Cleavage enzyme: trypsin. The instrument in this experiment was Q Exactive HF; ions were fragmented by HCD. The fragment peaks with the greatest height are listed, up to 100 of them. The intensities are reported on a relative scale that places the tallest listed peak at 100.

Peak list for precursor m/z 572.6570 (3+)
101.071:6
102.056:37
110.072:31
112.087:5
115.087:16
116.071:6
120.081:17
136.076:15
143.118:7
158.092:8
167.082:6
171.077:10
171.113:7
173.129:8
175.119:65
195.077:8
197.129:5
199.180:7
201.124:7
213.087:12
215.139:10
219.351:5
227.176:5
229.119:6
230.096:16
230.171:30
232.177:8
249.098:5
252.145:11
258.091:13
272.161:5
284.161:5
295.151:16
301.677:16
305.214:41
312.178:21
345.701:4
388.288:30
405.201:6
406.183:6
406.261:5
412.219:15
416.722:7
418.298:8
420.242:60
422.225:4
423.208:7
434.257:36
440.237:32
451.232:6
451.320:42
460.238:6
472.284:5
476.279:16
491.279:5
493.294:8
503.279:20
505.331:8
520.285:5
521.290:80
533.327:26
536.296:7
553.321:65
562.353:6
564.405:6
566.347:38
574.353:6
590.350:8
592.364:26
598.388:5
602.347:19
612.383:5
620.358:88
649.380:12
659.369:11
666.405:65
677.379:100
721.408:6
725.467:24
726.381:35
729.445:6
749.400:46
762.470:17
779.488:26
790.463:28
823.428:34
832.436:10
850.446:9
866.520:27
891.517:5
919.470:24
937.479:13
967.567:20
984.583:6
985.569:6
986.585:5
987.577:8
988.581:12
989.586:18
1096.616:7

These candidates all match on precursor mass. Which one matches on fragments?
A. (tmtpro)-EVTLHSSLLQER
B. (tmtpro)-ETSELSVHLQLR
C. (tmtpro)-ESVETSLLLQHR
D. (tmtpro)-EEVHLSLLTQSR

Candidate C: (tmtpro)-ESVETSLLLQHR. Matched b and y ions stand at 5 for A, 3 for B, 15 for C and 2 for D.

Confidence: 99%
Interpreted peaks: 175.119 (y1), 312.178 (y2), 440.237 (y3), 553.321 (y4), 666.405 (y5), 779.488 (y6), 866.520 (y7), 967.567 (y8), 1096.616 (y9), 434.257 (b1), 521.290 (b2), 620.358 (b3), 749.400 (b4), 850.446 (b5), 937.479 (b6), 158.092 (y1-NH3), 295.151 (y2-NH3), 422.225 (y3-H2O), 423.208 (y3-NH3), 536.296 (y4-NH3), 649.380 (y5-NH3), 762.470 (y6-NH3), 503.279 (b2-H2O), 602.347 (b3-H2O), 832.436 (b5-H2O), 919.470 (b6-H2O), 406.261 (a1), 493.294 (a2), 592.364 (a3), 721.408 (a4), 173.129 (SL-CO internal), 199.180 (LL-CO internal), 201.124 (SL internal), 227.176 (LL internal), 229.119 (VE internal), 101.071 (imm(Q)), 102.056 (imm(E)), 110.072 (imm(H)), 112.087 (imm(R-NH3)), 305.214 (cleaved tag)